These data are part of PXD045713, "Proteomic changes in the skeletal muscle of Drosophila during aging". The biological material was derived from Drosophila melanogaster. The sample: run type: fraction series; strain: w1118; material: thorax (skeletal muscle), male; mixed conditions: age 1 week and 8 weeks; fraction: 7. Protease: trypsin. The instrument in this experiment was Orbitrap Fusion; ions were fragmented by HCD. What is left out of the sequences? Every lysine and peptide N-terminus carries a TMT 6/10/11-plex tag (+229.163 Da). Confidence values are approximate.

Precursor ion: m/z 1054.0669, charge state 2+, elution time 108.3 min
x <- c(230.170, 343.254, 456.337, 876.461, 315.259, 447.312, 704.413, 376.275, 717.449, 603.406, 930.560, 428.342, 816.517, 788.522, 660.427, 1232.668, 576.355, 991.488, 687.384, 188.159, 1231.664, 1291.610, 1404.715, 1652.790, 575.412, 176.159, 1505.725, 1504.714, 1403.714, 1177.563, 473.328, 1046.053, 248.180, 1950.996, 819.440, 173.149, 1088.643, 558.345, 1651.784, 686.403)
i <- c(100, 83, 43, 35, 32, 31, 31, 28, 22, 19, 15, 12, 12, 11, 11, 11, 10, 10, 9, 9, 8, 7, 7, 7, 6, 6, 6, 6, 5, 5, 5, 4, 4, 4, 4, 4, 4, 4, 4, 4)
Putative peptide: LIFGGVNWDGDQEAK
Match confidence: 0.99
Mass error: +1.9 ppm; Protein match: ADP-ribosylation factor-like protein 6-interacting protein 1 (Arl6IP1, Q9VES1); Position in protein: 86-100; Organism: Drosophila melanogaster; Observed mass: 2106.119 Da
Matched peaks: whole tag at 230.170, b1 at 343.254, b2 at 456.337, y6 at 876.461, a1 at 315.259, y2 at 447.312, y4 at 704.413, y1 at 376.275, b5 at 717.449, b3 at 603.406, b7 at 930.560, a2 at 428.342, b6 at 816.517, a6 at 788.522, b4 at 660.427, b9 M+1 at 1232.668, y3 at 576.355, y7 at 991.488, y4-NH3 at 687.384, b9 at 1231.664, y9 at 1291.610, b11 M+1 at 1404.715, y13 M+1 at 1652.790, a3 at 575.412, y12 M+1 at 1505.725, y12 at 1504.714, b11 at 1403.714, y8 at 1177.563, y5 at 819.440, y3-H2O at 558.345, y13 at 1651.784, y4-H2O at 686.403